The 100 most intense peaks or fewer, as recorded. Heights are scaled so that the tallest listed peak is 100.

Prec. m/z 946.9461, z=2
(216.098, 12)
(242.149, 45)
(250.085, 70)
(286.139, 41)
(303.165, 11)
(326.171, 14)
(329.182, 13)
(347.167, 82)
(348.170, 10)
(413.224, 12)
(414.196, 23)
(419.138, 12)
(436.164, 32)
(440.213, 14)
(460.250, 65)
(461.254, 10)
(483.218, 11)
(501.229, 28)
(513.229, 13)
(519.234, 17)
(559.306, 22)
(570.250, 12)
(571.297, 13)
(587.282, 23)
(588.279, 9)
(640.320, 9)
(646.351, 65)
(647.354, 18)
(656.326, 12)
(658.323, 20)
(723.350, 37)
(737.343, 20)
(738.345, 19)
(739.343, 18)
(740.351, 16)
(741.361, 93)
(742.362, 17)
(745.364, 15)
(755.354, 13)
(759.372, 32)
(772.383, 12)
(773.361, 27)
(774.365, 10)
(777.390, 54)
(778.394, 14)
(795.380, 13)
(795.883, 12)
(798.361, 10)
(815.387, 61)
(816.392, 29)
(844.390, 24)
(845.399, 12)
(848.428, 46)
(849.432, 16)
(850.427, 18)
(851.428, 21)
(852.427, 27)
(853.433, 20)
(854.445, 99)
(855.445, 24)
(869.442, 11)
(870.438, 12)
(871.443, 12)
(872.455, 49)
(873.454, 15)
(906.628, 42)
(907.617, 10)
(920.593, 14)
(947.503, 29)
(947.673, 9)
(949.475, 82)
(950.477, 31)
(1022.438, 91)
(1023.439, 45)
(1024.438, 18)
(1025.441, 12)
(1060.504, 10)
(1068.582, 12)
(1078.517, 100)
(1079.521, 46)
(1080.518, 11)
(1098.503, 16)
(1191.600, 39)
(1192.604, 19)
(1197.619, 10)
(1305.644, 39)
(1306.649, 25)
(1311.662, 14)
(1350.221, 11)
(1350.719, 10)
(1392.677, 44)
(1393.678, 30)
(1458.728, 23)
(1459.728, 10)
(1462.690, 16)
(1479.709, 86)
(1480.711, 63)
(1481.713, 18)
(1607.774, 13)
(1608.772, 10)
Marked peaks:
* 216.10 = int. QS
* 242.15 = int. IQ
* 286.14 = b2
* 329.18 = int. IQS
* 347.17 = y3
* 348.17 = y3 iso1
* 414.20 = b3
* 460.25 = y4
* 461.25 = y4 iso1
* 483.22 = b4-H2O
* 501.23 = b4
* 570.25 = b5-H2O
* 646.35 = y6
* 647.35 = y6 iso1
* 777.39 = y7
* 778.39 = y7 iso1
* 795.38 = y15-H2O^2
* 795.88 = y15-H2O^2 iso1
* 798.36 = b7-NH3
* 815.39 = b7
* 816.39 = b7 iso1
* 848.43 = y8
* 849.43 = y8 iso1
* 949.48 = y9
* 950.48 = y9 iso1
* 1060.50 = y10-H2O
* 1078.52 = y10
* 1079.52 = y10 iso1
* 1080.52 = y10 iso2
* 1098.50 = b10-H2O
* 1191.60 = y11
* 1192.60 = y11 iso1
* 1305.64 = y12
* 1306.65 = y12 iso1
* 1392.68 = y13
* 1393.68 = y13 iso1
* 1462.69 = y14-NH3
* 1479.71 = y14
* 1480.71 = y14 iso1
* 1481.71 = y14 iso2
* 1607.77 = y15
* 1608.77 = y15 iso1
Peptide call: [Carbamyl]-EIQSSNLETAMSVIGDR
Estimated confidence: 90%
Modifications: carbamylation on the N-terminus | Formula: C76H129N23O31S | Theoretical neutral mass: 1891.8946 Da | Bond coverage: 12 of 16 | Protein match: Huntingtin-interacting protein K (HYPK, Q9NX55) | Location: 46-62 | Protein's organism: Homo sapiens | Observed mass: 1891.878 Da | Order not fixed by the main ion series: E1-I2, S12-V13, G15-R17

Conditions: The sample material stems from Homo sapiens. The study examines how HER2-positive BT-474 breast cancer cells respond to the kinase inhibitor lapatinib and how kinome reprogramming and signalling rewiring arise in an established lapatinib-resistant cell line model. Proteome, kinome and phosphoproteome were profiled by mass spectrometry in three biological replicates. Experimental condition: strain: BT-474; material: cultured breast cancer cells; extract: full proteome, hydrophilic strong anion exchange fractionation; fraction: 11. Protease: trypsin. Ions fragmented via HCD.